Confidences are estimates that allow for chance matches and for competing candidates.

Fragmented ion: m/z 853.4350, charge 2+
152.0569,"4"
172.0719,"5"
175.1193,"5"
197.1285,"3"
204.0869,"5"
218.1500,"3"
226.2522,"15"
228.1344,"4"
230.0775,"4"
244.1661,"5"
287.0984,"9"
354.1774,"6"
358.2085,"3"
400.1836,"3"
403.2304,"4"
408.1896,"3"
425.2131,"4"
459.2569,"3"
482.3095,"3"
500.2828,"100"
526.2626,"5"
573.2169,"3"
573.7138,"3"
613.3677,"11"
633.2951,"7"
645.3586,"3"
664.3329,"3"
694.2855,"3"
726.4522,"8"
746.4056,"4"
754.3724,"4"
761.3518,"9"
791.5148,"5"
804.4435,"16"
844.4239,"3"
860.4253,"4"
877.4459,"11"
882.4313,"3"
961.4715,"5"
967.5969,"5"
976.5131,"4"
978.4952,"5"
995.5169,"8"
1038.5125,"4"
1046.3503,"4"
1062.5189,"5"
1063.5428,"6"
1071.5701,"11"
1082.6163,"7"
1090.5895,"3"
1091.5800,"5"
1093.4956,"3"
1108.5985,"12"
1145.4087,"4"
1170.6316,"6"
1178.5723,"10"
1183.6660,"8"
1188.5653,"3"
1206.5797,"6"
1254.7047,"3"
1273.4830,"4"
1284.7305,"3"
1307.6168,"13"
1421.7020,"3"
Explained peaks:
218.1500 → y(2)
403.2304 → y(5)
500.2828 → y(6)
613.3677 → y(7)
726.4522 → y(8)
967.5969 → y(10)
1082.6163 → y(11)
1183.6660 → y(12)
1254.7047 → y(13)
1421.7020 → y(14)
172.0719 → b(2)
1093.4956 → b(10)
1206.5797 → b(11)
354.1774 → b(4)-H3PO4
425.2131 → b(5)-H3PO4
526.2626 → b(6)-H3PO4
754.3724 → b(8)-H3PO4
882.4313 → b(9)-H3PO4
995.5169 → b(10)-H3PO4
1108.5985 → b(11)-H3PO4
1188.5653 → b(11)-H2O
804.4435 → precursor-H3PO4^2+
844.4239 → precursor-H2O^2+
228.1344 → internal NI
Candidates: {"GNIS(ph)ATDLQLIPGGAAK": "90%"}
Modifications: phosphorylation on S4
Molecular formula: C70H121N20O27P
Precursor error: +6.3 ppm
Precursor neutral mass: 1704.855 Da
Order taken from the database: G1-N2, L8-Q9, G13-A15, A16-K17

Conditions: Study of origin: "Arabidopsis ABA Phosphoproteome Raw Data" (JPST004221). Organism of origin: Arabidopsis thaliana. The sample: strain: Col-0; genotype: wild type; material: root; treatment: abscisic acid (ABA); dose: 50 µM; time: 0 min; extract: phosphopeptide enrichment (HAMMOC). enzyme=trypsin. Acquired on Q Exactive with HCD.